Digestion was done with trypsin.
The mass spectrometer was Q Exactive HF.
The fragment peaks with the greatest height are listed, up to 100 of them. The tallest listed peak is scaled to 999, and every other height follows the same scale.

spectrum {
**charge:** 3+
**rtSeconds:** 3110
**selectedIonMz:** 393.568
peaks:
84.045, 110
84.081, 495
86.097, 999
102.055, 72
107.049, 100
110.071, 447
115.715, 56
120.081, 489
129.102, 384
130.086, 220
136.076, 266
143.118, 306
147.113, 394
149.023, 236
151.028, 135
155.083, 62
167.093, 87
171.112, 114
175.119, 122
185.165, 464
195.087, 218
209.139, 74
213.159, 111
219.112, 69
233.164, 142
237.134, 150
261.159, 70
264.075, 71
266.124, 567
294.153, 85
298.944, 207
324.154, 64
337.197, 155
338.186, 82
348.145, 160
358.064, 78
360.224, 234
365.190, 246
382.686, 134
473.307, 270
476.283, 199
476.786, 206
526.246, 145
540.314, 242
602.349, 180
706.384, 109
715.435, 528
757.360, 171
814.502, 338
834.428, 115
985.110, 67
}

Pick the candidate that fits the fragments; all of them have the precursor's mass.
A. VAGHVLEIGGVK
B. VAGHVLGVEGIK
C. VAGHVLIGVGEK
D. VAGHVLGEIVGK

Which one? A, VAGHVLEIGGVK.

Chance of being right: 0.99
Peaks accounted for: 147.113 y1 +K | 360.224 y4 +GGV | 473.307 y5 +I | 602.349 y6 +E | 715.435 y7 +L | 814.502 y8 +V | 476.283 y9++ +H | 540.314 y11++ +AG | 171.112 b2 +VA | 365.190 b4 +GH | 706.384 b7 +VLE | 129.102 y1-H2O | 130.086 y1-NH3 | 143.118 a2 | 337.197 a4 | 167.093 int(GH-CO) | 185.165 int(VL-CO) | 195.087 int(GH) | 209.139 int(HV-CO) | 213.159 int(VL) | 237.134 int(HV) | 266.124 int(AGH) | 294.153 int(GHV) | 84.045 imm E-H2O | 84.081 imm K-NH3 | 86.097 imm L/I | 102.055 imm E | 110.071 imm H | 476.786 y9++ 13C